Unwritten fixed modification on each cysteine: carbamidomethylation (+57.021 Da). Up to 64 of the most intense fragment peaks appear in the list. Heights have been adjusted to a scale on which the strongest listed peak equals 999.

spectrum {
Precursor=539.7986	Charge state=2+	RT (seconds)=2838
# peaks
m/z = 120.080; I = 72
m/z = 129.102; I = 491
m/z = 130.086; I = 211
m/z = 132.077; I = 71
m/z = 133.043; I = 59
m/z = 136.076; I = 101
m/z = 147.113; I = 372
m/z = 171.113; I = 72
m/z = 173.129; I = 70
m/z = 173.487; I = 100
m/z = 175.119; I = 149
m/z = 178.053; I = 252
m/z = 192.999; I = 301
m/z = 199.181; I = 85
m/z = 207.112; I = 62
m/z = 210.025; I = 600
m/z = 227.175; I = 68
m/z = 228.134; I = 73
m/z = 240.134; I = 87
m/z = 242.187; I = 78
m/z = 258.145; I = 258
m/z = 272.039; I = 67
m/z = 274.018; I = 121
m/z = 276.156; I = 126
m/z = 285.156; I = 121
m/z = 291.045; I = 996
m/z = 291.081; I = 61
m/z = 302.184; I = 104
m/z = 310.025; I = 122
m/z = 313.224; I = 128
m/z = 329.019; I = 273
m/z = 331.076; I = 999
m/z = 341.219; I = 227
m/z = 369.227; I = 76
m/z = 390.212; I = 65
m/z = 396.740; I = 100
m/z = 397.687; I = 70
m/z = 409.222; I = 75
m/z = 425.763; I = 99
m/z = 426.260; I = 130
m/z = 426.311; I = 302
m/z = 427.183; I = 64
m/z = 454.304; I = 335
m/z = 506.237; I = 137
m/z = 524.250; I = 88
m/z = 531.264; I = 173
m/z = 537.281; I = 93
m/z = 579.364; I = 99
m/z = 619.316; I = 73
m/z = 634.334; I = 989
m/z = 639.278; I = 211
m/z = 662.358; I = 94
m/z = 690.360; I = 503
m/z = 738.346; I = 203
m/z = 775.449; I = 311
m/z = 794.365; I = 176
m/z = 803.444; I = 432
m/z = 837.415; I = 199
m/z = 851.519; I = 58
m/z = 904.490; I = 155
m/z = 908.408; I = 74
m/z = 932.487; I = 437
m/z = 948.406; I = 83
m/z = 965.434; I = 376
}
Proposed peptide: AYRDLALEK (99%)
Elemental formula: C48H79N13O15
Calculated monoisotopic mass: 1077.5819 Da
Precursor mass error: +0.7 ppm
Explained intensity: 28%
From protein: Sphingosine-1-phosphate lyase 1 (Sgpl1, Q8R0X7)
Taxon: Mus musculus
Matched peaks: 129.102 -> y1-H2O+, 130.086 -> y1-NH3+, 136.076 -> imm(Y), 147.113 -> y1+, 207.112 -> a2+, 258.145 -> y2-H2O+, 276.156 -> y2+, 506.237 -> b4+, 619.316 -> b5+, 690.360 -> b6+, 775.449 -> a7+, 803.444 -> b7+, 904.490 -> a8+, 932.487 -> b8+
Probable co-eluting peptide: IGNCPFSQR/2 at m/z 539.76, with 171.113 -> b2+, 175.119 -> y1+, 285.156 -> b3+, 390.212 -> y3+, 537.281 -> y4+, 634.334 -> y5+, 794.365 -> y6+, 908.408 -> y7+, 965.434 -> y8+

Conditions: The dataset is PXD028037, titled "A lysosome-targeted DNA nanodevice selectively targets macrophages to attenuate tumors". The sample derives from Mus musculus. Digestion enzyme: trypsin. MS/MS on Orbitrap Fusion Lumos, fragmentation by HCD.